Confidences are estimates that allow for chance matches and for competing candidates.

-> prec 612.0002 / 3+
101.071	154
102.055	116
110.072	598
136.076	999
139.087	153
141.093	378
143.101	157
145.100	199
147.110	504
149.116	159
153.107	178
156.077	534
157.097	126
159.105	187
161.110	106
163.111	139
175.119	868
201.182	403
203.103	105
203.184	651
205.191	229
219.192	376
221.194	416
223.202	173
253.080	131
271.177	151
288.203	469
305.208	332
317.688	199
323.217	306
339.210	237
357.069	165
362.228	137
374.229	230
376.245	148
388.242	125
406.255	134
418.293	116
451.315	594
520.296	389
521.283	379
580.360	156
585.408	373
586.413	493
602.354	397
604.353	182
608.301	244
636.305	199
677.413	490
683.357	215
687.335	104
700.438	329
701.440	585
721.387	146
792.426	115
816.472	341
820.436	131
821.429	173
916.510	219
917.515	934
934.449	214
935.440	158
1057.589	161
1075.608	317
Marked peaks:
- y1 +K[iTRAQ8plex], 451.315
- y2 +E, 580.360
- y3 +P, 677.413
- y3^2+, 339.210
- b2 +TT, 203.103
- b7, 687.335
- imm Q, 101.071
- imm E, 102.055
Assignment: TTDIGQALSQAAPEK[iTRAQ8plex] (75%)
Measured neutral mass: 1832.979 Da

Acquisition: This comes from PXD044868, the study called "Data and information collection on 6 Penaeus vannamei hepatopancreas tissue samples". This one is from Penaeus vannamei. Sample conditions: material: hepatopancreas; treatment: white spot syndrome virus infection; time: 12 h post infection. Proteolytic enzyme: trypsin. These spectra were measured on Q Exactive HF.